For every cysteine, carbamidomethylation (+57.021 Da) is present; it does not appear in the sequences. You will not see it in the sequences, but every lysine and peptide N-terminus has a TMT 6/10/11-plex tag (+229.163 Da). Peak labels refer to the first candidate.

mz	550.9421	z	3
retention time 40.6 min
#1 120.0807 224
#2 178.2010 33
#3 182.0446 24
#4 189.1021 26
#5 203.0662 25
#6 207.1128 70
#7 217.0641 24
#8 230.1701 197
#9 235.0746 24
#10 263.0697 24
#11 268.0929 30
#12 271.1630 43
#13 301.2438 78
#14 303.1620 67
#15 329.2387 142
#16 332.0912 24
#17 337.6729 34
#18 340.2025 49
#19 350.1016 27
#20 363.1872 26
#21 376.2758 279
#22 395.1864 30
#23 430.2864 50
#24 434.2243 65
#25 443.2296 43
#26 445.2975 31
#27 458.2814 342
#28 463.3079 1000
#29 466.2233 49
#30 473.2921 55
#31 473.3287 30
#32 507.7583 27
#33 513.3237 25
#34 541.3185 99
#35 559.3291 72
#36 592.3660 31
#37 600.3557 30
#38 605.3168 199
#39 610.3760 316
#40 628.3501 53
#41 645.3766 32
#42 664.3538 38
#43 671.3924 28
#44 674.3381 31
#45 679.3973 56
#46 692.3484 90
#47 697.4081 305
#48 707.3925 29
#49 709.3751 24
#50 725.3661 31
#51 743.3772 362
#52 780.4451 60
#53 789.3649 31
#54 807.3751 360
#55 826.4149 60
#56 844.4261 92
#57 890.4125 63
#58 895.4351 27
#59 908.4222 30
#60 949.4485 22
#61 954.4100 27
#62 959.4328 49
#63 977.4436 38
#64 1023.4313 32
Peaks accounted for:
376.2758,y1 +K
463.3079,y2 +S
610.3760,y3 +F
697.4081,y4 +S
329.2387,b1 +V
458.2814,b2 +E
605.3168,b3 +M(ox)
692.3484,b4 +S
807.3751,b5 +D
954.4100,b6 +M(ox)
445.2975,y2-H2O
592.3660,y3-H2O
679.3973,y4-H2O
340.2025,y4-H2O++
780.4451,y5-CH4SO
541.3185,b3-CH4SO
628.3501,b4-CH4SO
674.3381,b4-H2O
743.3772,b5-CH4SO
789.3649,b5-H2O
890.4125,b6-CH4SO
977.4436,b7-CH4SO
1023.4313,b7-H2O
301.2438,a1
430.2864,a2
664.3538,a4
203.0662,int SD
217.0641,int M(ox)S-H2O
235.0746,int M(ox)S
263.0697,int DM(ox)
332.0912,int M(ox)SD-H2O
350.1016,int M(ox)SD
120.0807,imm(F)
230.1701,whole tag
Sequence: VEM(ox)SDM(ox)SFSK (very strong, 99%)
Modifications: oxidation on M3 and oxidation on M6; Molecular formula: C64[13C]8H117N13[15N]2O24S2; Calculated mass: 1649.8046 Da; Matched intensity: 80%; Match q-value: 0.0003; Organism: Mus musculus; Order not shown by the fragments: none

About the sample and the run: The sample analysed here came from Mus musculus. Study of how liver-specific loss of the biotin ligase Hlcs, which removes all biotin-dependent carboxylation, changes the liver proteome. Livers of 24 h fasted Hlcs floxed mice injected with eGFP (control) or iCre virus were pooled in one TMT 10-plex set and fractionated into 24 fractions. Conditions of this sample: run type: fraction series; material: liver; genotype: Hlcs floxed; time: 24 h fasted; tmt mix: eGFP-injected control and iCre-injected Hlcs liver knockout; fraction: 15. Enzyme used for proteolysis: trypsin. Mass spectrometer Orbitrap Fusion Lumos, fragmentation HCD.